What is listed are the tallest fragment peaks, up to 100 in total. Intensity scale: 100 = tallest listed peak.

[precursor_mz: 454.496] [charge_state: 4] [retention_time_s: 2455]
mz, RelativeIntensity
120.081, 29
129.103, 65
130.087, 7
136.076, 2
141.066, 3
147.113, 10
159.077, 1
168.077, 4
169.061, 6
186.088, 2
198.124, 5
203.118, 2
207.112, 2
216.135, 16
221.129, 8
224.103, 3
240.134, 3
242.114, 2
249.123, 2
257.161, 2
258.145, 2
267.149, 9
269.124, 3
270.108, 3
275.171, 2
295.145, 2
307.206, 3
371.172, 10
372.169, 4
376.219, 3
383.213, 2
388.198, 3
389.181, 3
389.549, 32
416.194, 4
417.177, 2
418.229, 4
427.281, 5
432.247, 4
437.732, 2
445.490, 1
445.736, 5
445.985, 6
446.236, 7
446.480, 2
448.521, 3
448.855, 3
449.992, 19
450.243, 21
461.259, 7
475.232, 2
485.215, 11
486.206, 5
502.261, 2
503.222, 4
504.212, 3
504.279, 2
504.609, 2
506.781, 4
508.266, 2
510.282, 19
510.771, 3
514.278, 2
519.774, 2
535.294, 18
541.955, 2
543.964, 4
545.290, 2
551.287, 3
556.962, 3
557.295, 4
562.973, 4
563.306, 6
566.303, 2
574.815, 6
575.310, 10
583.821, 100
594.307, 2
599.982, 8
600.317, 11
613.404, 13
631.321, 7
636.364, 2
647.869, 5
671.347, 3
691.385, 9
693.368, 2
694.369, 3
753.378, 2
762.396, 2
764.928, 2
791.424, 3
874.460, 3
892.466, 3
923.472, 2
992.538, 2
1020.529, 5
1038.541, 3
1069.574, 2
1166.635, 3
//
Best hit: QGTFSKPGGYRLFTQK
How sure: 0.99
Other contenders: none
Formula: C83H127N23O23
Calculated mass: 1813.9475 Da
Matched intensity: 72%
Backbone bonds with an ion: 11 of 15
Protein match: Guanylate-binding protein 2 (GBP2, P32456)
Measured neutral mass: 1813.955 Da
Peak annotations:
- 147.113: y1
- 275.171: y2
- 376.219: y3
- 506.781: y8^2+
- 1069.574: y9
- 535.294: y9^2+
- 1166.635: y10
- 583.821: y10^2+
- 389.549: y10^3+
- 647.869: y11^2+
- 432.247: y11^3+
- 691.385: y12^2+
- 461.259: y12^3+
- 764.928: y13^2+
- 510.282: y13^3+
- 543.964: y14^3+
- 562.973: y15^3+
- 186.088: b2
- 556.962: b15^3+
- 129.103: y1-18
- 130.087: y1-17
- 257.161: y2-18
- 258.145: y2-17
- 574.815: y10-18^2+
- 575.310: y10-17^2+
- 168.077: b2-18
- 169.061: b2-17
- 269.124: b3-18
- 270.108: b3-17
- 416.194: b4-18
- 417.177: b4-17
- 503.222: b5-18
- 504.212: b5-17
- 631.321: b6-18
- 762.396: b14-17^2+
- 449.992: precursor-18^4+
- 450.243: precursor-17^4+
- 141.066: internal-GT-18
- 159.077: internal-GT
- 198.124: internal-SK-18
- 216.135: internal-SK
- 221.129: internal-TF-28
- 249.123: internal-TF
- 120.081: immonium F
- 136.076: immonium Y
- 557.295: b15^3+ 13C
- 563.306: y15^3+ 13C

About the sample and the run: Source species: Homo sapiens. Digest: trypsin. Peptide fragmentation: HCD.